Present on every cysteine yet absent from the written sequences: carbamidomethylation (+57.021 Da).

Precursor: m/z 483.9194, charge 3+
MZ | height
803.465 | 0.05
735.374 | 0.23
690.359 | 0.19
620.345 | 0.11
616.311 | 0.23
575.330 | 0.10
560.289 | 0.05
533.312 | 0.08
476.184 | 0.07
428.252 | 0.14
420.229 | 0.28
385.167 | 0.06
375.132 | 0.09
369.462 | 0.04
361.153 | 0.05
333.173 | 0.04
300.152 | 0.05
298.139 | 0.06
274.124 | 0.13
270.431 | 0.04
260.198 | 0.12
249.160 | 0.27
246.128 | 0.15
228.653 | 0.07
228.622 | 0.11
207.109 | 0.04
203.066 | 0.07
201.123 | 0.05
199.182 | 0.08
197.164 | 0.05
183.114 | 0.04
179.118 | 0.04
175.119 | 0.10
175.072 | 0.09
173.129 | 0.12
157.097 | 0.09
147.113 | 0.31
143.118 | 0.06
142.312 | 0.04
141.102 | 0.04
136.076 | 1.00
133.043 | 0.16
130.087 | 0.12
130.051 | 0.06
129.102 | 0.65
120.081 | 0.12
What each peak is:
147.113	y1 +K
260.198	y2 +I
420.229	y3 +C
533.312	y4 +I
620.345	y5 +S
735.374	y6 +D
428.252	b4
616.311	b6 +MG
129.102	y1-18
130.087	y1-17
361.153	int(SIC)
375.132	int(DAMG)
476.184	int(DSIC)
133.043	imm C(cam)
Putative peptide: KLDAMGVDSICIK - 99%
Modifications: only the fixed ones
Formula: C61H108N16O20S2
Calculated mass: 1448.7367 Da
Mass error: -0.2 ppm
Bonds covered: 8 of 12
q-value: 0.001

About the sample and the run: The protease used was trypsin. Recorded with HCD fragmentation (instrument: Q Exactive HF).